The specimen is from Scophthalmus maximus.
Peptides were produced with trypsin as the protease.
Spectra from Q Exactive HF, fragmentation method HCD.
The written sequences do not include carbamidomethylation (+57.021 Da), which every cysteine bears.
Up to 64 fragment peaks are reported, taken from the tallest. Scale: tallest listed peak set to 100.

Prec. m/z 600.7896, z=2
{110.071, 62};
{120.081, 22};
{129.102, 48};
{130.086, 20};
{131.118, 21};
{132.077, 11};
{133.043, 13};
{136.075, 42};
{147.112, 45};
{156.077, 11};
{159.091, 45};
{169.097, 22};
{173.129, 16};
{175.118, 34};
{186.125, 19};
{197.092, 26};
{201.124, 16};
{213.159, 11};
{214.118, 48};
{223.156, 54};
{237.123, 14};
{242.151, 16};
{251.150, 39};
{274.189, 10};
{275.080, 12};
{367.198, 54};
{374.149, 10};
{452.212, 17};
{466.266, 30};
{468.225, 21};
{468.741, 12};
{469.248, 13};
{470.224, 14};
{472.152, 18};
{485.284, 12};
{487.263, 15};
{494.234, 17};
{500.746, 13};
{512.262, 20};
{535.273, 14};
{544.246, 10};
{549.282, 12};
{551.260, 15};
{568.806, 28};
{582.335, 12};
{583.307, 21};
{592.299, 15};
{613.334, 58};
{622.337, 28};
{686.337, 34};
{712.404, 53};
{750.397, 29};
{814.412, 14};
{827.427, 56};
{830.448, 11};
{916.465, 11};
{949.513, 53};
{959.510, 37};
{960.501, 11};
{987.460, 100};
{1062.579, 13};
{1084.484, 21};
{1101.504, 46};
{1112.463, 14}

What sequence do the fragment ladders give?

The precursor at m/z 600.7896 with charge 2+ has a neutral mass of 1199.565 Da.

Starting from water plus a proton (19.018), the y series reads from the C-terminus:
y1 147.112: +128.094 = K
y3 367.198: +220.086 = perhaps G + Y (order unknown)
y4 466.266: +99.068 = V
y5 613.334: +147.068 = F
y6 712.404: +99.070 = V
y7 827.427: +115.023 = D
y8 987.460: +160.033 = C(+57.02)
y9 1101.504: +114.044 = N
From the final y ion to the whole peptide (MH+): 99.07 = V

Reading from the N-terminal end, the b series starts at a proton (1.007):
b2 214.118: +213.111 = perhaps G + R, or N + V (order unknown)
b3 374.149: +160.031 = C(+57.02)

Together the steps give VNCDVFV<gap 220.086>K, with each open stretch written as its mass.

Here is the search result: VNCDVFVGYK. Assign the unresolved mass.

220.086 = GY (calculated 220.085)
Its calculated mass is 1199.564 Da, and the precursor gives 1199.565.

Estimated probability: 0.99
What each peak is: y1 (147.11), y3 (367.20), y4 (466.27), y5 (613.33), y6 (712.40), y7 (827.43), y8 (987.46), y8^2 (494.23), y9 (1101.50), y9^2 (551.26), b2 (214.12), b3 (374.15), y1-18 (129.10), y1-17 (130.09), y9-17 (1084.48), b2-17 (197.09), b4-17 (472.15), a2 (186.13), int(NC) (275.08), imm(F) (120.08), imm(C(cam)) (133.04), imm(Y) (136.08)